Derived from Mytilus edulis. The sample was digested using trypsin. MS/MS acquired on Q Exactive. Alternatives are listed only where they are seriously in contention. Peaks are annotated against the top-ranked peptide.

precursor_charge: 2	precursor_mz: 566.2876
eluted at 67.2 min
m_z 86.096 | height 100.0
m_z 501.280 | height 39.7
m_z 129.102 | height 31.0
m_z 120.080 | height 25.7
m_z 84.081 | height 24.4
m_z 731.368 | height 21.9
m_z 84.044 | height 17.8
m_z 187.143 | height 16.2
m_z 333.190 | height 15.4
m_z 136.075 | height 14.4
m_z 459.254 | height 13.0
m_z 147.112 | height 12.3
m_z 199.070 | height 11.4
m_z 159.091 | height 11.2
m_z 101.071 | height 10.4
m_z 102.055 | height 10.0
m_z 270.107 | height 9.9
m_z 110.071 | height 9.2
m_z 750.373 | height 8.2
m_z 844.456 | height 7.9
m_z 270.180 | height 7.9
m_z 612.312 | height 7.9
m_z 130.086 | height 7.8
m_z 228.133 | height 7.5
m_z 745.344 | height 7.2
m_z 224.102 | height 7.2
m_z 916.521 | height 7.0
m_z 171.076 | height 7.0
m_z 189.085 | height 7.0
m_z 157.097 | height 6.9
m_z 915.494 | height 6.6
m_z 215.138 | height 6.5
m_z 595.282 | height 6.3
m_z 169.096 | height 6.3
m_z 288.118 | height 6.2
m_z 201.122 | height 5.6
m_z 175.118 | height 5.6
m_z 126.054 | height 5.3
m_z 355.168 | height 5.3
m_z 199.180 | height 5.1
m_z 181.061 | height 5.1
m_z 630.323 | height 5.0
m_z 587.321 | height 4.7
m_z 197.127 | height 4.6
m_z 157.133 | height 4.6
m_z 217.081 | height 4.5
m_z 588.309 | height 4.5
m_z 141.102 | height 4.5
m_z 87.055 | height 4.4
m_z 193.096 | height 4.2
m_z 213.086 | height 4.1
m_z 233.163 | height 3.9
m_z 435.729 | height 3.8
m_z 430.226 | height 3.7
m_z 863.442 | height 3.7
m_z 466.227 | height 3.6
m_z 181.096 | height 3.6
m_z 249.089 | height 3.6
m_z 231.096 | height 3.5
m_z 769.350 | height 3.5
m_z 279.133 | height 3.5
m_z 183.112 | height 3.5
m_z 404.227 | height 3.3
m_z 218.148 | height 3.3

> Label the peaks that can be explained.
147.11: y1 +K; 333.19: y2 +W; 404.23: y3 +A; 501.28: y4 +P; 630.32: y5 +E; 731.37: y6 +T; 844.46: y7 +L; 915.49: y8 +A; 217.08: b2 +ES; 288.12: b3 +A; 129.10: y1-H2O; 130.09: y1-NH3; 612.31: y5-H2O; 199.07: b2-H2O; 270.11: b3-H2O; 102.06: a1; 189.09: a2; 141.10: internal-PA-CO; 169.10: internal-PA; 187.14: internal-LT-CO; 197.13: internal-LT-H2O; 213.09: internal-TE-H2O; 215.14: internal-LT; 231.10: internal-TE; 84.04: E-H2O immonium; 84.08: K-NH3 immonium; 86.10: L/I immonium; 159.09: W immonium

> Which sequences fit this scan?
ESALTEPAWK
Confidence: 99%

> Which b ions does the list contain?
b2 and b3.

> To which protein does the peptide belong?
Actin-modulator (MEDL_13894, A0A8S3R204), residues 31 to 40 (shared; other genes: 1).

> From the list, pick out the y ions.
y1, y2, y3, y4, y5, y6, y7 and y8.

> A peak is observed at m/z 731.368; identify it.
The ion y6 gives the peak at m/z 731.368; it corresponds to the last 6 residues (TEPAWK), charge 1+.